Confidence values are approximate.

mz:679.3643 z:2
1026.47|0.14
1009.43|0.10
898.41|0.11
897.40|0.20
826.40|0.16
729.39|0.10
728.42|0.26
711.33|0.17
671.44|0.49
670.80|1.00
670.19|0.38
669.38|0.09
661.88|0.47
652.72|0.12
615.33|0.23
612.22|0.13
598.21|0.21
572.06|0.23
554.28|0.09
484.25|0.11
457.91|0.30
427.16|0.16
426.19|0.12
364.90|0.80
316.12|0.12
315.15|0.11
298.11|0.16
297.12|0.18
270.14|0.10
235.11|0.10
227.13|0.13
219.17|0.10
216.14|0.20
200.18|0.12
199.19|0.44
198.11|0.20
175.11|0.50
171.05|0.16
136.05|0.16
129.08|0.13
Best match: QSVEADINGLRR [fairly high]; else QSDELGRK[+42.0106]LNR [very low]
Theoretical neutral mass: 1356.7110 Da; Bond coverage: 6 of 11
Fragment annotation under the best match:
y1 175.11
b2-H2O 198.11
b2-NH3 199.19
b2 216.14
b3-H2O 297.12
b3 315.15
y6^2+ 364.90
b4-H2O or y3-H2O 426.19
b4-NH3 427.16
y8^2+ 457.91
y4-NH3 484.25
y10^2+ 572.06
b6-H2O 612.22
y5 615.33
parent-H2O^2+ 670.80
y6-NH3 711.33
y6 728.42
y6 13C 729.39
y7-NH3 826.40
b9-NH3 or y8-NH3 897.40
b10-H2O 1009.43
y9-NH3 1026.47

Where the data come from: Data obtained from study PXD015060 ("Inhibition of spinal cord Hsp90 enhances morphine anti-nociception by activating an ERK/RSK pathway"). The sample material stems from Mus musculus. The sample: material: spinal cord lysate; extract: SDS-PAGE gel slice, in-gel trypsin digest. Mass spectrometer used: Orbitrap Fusion Lumos. Fragment m/z values are accurate only to about 0.5.